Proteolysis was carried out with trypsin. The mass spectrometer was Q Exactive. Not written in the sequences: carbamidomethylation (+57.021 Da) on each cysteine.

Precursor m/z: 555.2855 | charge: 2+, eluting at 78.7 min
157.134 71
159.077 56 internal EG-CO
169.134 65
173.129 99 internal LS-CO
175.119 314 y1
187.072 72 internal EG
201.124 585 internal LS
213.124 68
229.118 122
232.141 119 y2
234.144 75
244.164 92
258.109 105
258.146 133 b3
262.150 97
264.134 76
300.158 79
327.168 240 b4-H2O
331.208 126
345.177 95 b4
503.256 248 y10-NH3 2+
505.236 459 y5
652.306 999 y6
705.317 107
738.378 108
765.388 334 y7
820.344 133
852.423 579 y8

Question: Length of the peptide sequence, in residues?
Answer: It has 11 residues.

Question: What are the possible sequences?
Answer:
* SGLSLFGSEGR (confidence 0.99)

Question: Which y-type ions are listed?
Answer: y1, y2, y5, y6, y7 and y8.

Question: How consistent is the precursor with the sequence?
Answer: +4.6 ppm, based on a calculated m/z of 555.2829.